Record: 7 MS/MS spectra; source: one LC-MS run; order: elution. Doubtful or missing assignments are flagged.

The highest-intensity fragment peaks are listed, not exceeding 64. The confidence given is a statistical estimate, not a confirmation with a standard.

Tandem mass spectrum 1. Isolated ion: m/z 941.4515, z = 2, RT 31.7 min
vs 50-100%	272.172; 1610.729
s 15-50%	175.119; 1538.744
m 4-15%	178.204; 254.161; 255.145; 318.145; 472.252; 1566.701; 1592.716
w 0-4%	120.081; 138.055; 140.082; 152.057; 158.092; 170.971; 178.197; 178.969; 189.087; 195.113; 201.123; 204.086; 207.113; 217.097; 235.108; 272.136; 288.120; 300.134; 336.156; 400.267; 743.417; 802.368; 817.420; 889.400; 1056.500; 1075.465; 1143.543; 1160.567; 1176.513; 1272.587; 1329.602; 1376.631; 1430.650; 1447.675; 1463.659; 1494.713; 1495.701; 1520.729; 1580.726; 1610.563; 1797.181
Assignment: FSTVTGESGSADTVRDPR, probability 90%
Matched peaks:
y2 272.172
b16 1610.729
y1 175.119
int. DTVR 472.252
b16-H2O 1592.716
y2-NH3 255.145
b3-H2O 318.145
y2-H2O 254.161
y6 743.417
b15 1495.701
y14-NH3 1430.650
y13-NH3 1329.602
imm F 120.081
y1-NH3 158.092
y10-NH3 1056.500
y14 1447.675
y12-NH3 1272.587
b2-H2O 217.097
b2 235.108
y11 1160.567
int. TGE 288.120
int. RD 272.136
y11-NH3 1143.543
int. TV 201.123
a2 207.113
int. ST 189.087
b3 336.156

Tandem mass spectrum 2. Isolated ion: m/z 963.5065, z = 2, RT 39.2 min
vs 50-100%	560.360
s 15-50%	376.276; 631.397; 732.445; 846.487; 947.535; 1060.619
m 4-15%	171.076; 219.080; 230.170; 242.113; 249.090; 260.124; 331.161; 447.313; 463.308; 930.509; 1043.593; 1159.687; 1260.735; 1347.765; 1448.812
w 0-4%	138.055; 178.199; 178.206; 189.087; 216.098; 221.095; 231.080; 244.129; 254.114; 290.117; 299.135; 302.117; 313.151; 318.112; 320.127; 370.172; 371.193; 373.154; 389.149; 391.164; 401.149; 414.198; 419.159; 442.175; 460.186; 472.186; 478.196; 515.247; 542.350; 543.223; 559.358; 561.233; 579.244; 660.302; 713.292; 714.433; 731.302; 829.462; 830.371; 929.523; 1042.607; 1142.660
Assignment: STAAM[+15.9949]TSTVLTNTAPSK[+229.1629], probability 99%
Matched peaks:
y3 560.360
y7 947.535
y8 1060.619
y4 631.397
y1 376.276
y6 846.487
y5 732.445
cleaved tag 230.170
b3-H2O 242.113
y9 1159.687
b4 331.161
y11 1347.765
y10 1260.735
b2-H2O 171.076
y8-NH3 1043.593
y2 463.308
y7-NH3 930.509
b3 260.124
int. M[+15.9949]T 249.090
y12 1448.812
int. AM[+15.9949] 219.080
y6-NH3 829.462
b6-H2O 561.233
y8-H2O 1042.607
b5-H2O 460.186
int. M[+15.9949]T-H2O 231.080
y3-H2O 542.350
int. AM[+15.9949]T 320.127
int. TAAM[+15.9949] 391.164
b5-CH4SO 414.198
b5 478.196
int. AAM[+15.9949] 290.117
y7-H2O 929.523
int. TN 216.098
int. AM[+15.9949]T-H2O 302.117
b6 579.244
y5-H2O 714.433
int. TAA 244.129
b6-CH4SO 515.247
b4-H2O 313.151
b2 189.087
y9-NH3 1142.660
int. M[+15.9949]T-CO 221.095

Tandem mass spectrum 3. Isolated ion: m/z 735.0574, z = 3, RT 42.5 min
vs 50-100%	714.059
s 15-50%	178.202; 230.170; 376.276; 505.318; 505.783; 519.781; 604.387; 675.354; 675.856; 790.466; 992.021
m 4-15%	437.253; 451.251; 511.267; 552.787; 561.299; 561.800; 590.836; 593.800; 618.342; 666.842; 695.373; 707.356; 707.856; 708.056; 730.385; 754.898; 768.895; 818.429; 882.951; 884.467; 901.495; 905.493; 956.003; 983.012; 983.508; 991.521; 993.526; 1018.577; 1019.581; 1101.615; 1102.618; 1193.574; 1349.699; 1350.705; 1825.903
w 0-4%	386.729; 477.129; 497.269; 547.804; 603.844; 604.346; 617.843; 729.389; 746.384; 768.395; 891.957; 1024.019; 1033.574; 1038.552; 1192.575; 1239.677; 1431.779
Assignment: RK[+229.1629]EEEHM[+15.9949]IDWVEK[+229.1629], probability 99%
Matched peaks:
y4 790.466
cleaved tag 230.170
y2 505.318
y1 376.276
b6^2 519.781
y3 604.387
y5 905.493
b9^2 isotope 707.856
y6 isotope 1019.581
b5^2 451.251
y6 1018.577
b9^2 707.356
b9-CH4SO isotope 1350.705
y7-CH4SO isotope 1102.618
b9-CH4SO 1349.699
b6-NH3^2 511.267
y7-CH4SO 1101.615
b5 901.495
b5-NH3 884.467
b4^2 386.729
b6 1038.552
precursor-NH3^3 729.389

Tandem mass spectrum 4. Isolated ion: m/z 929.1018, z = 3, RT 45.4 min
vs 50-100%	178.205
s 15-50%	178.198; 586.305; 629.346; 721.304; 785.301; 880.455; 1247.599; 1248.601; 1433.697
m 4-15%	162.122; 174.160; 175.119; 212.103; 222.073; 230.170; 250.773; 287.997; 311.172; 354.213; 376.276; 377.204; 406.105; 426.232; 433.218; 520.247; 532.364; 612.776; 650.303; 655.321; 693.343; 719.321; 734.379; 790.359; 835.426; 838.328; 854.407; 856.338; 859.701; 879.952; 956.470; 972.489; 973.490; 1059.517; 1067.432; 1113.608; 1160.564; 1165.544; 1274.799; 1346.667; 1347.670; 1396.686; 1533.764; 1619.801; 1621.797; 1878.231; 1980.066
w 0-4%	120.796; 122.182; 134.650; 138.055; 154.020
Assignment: [+229.1629]-MSGEC[+47.9847]APNVSVSVSTSHTTISGGGSR, probability 80%
Matched peaks:
y13 isotope 1248.601
b5 785.301
y13 1247.599
y15 1433.697
y11 1059.517
cleaved tag 230.170
y9 835.426
y8 734.379
y6 520.247
y17 1619.801
y12 1160.564
y10 isotope 973.490
y14 isotope 1347.670
y10 972.489
int. PNV 311.172
y1 175.119
b6 856.338
y14 1346.667
b6-H2O 838.328
y5 433.218
b8 1067.432

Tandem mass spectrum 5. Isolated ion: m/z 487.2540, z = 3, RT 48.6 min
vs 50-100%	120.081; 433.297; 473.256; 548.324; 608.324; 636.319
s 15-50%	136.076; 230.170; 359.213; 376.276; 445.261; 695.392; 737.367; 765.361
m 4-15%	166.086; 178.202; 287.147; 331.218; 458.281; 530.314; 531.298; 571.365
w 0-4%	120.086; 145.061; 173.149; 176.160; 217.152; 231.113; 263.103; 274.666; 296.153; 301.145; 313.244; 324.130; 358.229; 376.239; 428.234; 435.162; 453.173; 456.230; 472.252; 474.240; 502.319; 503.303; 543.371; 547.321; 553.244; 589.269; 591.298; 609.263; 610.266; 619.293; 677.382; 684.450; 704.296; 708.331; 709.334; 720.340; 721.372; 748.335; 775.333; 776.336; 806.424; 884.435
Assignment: [+229.1629]-ENYEFN[+0.9840]GK[+229.1629], probability 99%
Matched peaks:
b2 473.256
imm F 120.081
y3 548.324
y2 433.297
a3 608.324
b3 636.319
b4 765.361
imm Y 136.076
a4 737.367
y4 695.392
cleaved tag 230.170
b1 359.213
y1 376.276
a2 445.261
y3-H2O 530.314
y3-NH3 531.298
a1 331.218
y4-H2O 677.382
b4-NH3 748.335
b2-NH3 456.230
y2^2 217.152
y3^2 274.666
int. FN[+0.9840] 263.103
b3-NH3 619.293
y5-H2O 806.424

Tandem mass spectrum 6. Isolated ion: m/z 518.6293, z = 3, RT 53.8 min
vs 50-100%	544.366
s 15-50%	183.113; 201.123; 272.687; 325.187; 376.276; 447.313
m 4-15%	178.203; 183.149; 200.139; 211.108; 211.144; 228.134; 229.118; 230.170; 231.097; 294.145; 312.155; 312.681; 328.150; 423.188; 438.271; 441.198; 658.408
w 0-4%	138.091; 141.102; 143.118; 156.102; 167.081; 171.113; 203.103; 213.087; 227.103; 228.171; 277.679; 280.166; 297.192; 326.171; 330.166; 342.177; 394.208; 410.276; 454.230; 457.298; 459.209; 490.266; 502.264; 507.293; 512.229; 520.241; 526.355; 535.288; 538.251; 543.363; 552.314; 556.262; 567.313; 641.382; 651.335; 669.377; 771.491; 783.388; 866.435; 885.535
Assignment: EVTEPLNLNPAK[+229.1629], probability 99%
Matched peaks:
y3 544.366
y1 376.276
y2 447.313
int. PLN 325.187
a2 201.123
y3^2 272.687
y4 658.408
cleaved tag 230.170
int. PL-CO 183.149
int. PLNL 438.271
b3-H2O 312.155
int. LN 228.134
b2-H2O 211.108
int. PL 211.144
int. TE 231.097
int. TEP 328.150
b4-H2O 441.198
int. LN-CO 200.139
b2 229.118
int. TE-CO 203.103
int. TE-H2O 213.087
y5 771.491
y4-NH3 641.382
b5-H2O 538.251
b4 459.209
int. PLNLN 552.314
y3-H2O 526.355
y6 885.535
int. EPLN 454.230
b7 783.388
b3 330.166
b6-H2O 651.335
int. NLN 342.177
int. EP 227.103
b5 556.262

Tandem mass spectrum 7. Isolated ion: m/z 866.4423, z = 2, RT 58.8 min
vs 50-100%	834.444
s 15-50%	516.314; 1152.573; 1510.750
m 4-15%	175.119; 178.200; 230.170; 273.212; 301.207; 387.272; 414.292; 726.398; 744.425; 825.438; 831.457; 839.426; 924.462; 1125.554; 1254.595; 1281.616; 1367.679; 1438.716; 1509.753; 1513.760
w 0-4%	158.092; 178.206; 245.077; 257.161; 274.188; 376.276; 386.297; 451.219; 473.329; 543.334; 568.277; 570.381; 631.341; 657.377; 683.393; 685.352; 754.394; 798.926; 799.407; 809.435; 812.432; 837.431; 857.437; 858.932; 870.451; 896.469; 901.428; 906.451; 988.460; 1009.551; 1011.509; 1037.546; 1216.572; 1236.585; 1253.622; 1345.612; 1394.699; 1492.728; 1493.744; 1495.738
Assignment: [+229.1629]-ALENN[-17.0265]M[+15.9949]SLDEIVR, probability 70%
Matched peaks:
precursor-CH4SO^2 834.444
y4 516.314
b9-CH4SO 1152.573
a5 726.398
cleaved tag 230.170
b10-CH4SO 1281.616
y1 175.119
b1 301.207
y11-CH4SO 1254.595
y12-CH4SO 1367.679
b7-CH4SO 924.462
b2 414.292
y10-CH4SO 1125.554
y3 387.272
y6 744.425
a1 273.212
y7 831.457
b3 543.334
y9-CH4SO 1011.509
b6-CH4SO 837.431
b11-CH4SO 1394.699
b5 754.394
b4 657.377
y2-NH3 257.161
precursor-H2O^2 857.437
a2 386.297
b8-CH4SO 1037.546
b7 988.460
b10 1345.612
b9 1216.572
y5 631.341
b6 901.428
y1-NH3 158.092
y2 274.188

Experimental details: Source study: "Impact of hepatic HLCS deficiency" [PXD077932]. The sample was prepared from Mus musculus. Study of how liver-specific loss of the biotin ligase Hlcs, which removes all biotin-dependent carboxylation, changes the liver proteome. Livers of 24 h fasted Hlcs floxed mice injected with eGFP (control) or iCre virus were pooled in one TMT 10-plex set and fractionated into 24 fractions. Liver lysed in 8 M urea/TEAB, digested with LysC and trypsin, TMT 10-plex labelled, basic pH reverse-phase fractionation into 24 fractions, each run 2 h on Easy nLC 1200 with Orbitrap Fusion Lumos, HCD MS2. The peptides come from proteins digested with trypsin. Measured on Orbitrap Fusion Lumos (HCD).